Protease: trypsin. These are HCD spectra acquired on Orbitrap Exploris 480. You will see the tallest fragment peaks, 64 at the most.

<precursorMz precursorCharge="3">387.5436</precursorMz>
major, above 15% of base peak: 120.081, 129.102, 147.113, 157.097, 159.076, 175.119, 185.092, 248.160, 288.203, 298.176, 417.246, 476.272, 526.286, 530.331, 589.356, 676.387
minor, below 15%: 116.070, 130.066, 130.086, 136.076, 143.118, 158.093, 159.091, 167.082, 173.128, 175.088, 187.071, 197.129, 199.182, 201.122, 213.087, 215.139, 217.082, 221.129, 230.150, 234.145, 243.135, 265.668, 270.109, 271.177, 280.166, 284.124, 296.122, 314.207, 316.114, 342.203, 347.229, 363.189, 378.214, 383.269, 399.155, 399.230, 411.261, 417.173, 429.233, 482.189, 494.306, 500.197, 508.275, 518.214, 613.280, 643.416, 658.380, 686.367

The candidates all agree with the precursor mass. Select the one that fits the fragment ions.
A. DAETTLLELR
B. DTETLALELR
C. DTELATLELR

Choice A (DAETTLLELR).

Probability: 0.99
Peaks accounted for: 158.09 y1-NH3, 159.08 a2, 175.12 y1, 187.07 b2, 265.67 y4(2+), 271.18 y2-NH3, 288.20 y2, 316.11 b3, 399.16 b4-H2O, 417.25 y3, 500.20 b5-H2O, 518.21 b5, 530.33 y4, 613.28 b6-H2O, 643.42 y5